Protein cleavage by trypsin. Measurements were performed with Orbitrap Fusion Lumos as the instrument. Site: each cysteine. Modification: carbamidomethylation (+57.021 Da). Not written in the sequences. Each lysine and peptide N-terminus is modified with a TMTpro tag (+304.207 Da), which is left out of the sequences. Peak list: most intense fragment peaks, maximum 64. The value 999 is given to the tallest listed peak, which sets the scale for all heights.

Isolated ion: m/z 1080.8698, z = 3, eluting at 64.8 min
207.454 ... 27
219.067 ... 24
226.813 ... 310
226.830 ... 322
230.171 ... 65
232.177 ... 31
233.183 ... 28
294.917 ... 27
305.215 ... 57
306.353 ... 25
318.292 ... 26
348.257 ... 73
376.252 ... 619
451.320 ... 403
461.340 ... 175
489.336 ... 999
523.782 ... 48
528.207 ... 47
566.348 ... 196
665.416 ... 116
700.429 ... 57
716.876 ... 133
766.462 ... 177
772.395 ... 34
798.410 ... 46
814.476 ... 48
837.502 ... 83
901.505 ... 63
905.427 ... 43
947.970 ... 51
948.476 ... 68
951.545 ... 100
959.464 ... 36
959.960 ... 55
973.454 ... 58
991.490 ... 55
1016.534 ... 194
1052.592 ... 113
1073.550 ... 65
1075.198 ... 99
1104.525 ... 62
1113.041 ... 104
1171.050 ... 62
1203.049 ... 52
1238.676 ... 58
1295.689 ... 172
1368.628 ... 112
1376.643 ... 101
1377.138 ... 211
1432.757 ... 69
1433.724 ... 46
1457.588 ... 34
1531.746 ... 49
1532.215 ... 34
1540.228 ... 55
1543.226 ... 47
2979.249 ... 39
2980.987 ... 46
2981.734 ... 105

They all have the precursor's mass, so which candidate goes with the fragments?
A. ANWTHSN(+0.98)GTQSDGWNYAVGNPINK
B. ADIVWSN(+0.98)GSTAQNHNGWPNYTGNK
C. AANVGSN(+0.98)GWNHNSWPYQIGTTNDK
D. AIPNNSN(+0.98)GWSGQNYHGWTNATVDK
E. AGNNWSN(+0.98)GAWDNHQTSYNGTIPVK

Choice D, AIPNNSN(+0.98)GWSGQNYHGWTNATVDK.

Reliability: 99%
Peak assignments:
- 451.320: y1
- 566.348: y2
- 665.416: y3
- 766.462: y4
- 837.502: y5
- 951.545: y6
- 1052.592: y7
- 1238.676: y8
- 1295.689: y9
- 1432.757: y10
- 716.876: y10^2
- 798.410: y11^2
- 947.970: y14^2
- 991.490: y15^2
- 1113.041: y17^2
- 1376.643: y22^2
- 376.252: b1
- 489.336: b2
- 700.429: b4
- 814.476: b5
- 901.505: b6
- 1016.534: b7
- 1073.550: b8
- 1531.746: b12
- 973.454: b15^2
- 1104.525: y17-NH3^2
- 348.257: a1
- 461.340: a2
- 1075.198: prec-NH3^3
- 528.207: int(PNNSN(+0.98))
- 305.215: tag ion
- 948.476: y14^2 M+1
- 1377.138: y22^2 M+1